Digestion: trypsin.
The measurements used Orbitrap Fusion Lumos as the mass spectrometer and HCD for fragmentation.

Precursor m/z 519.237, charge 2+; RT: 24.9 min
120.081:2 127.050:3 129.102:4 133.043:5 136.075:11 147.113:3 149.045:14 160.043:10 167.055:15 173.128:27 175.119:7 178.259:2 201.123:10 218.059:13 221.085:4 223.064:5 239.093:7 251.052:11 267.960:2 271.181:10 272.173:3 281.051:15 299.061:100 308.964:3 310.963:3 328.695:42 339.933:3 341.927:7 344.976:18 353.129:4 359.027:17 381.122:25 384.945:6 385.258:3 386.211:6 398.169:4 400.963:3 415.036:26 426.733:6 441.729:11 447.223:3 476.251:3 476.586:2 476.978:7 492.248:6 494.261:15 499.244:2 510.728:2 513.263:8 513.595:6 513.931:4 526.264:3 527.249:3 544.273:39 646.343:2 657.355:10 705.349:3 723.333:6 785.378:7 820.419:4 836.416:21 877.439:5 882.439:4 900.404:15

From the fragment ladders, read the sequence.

The uncharged mass of the precursor at m/z 519.237 (2+) is 1036.459 Da.

Start at 19.018 (water plus a proton) and follow the y series from the C-terminus:
y1 147.113: +128.095 = K
y(n) 447.223: +300.110 = tentatively H + Y, or N + W, order unknown
y(n) 544.273: +97.050 = P
y(n) 657.355: +113.082 = L/I
y(n) 820.419: +163.064 = Y
y(n) 877.439: +57.020 = G
From the end of the y ladder to the whole peptide (MH+): 160.03 = C(+57.02)

b ions read from the N-terminal end; the starting point is a proton (1.007):
b2 218.059: +217.052 = tentatively C(+57.02) + G, order unknown
b3 381.122: +163.063 = Y

From these steps alone: C[+57.0215]GYLP{300.110}K. L = Leu or Ile.

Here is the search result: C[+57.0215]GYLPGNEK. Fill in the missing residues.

300.110 Da is GNE, whose residues add up to 300.107.
Calculated mass 1036.465 Da; observed 1036.459 Da.

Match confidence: secure, 99%
Fragment assignments: 129.102 (y1-H2O); 133.043 (a1); 136.075 (immonium Y); 147.113 (y1); 218.059 (b2); 353.129 (a3); 381.122 (b3); 398.169 (internal-PGNE); 447.223 (y4); 510.728 (precursor-NH3 2+); 526.264 (y5-H2O); 527.249 (y5-NH3); 544.273 (y5); 657.355 (y6); 820.419 (y7); 877.439 (y8)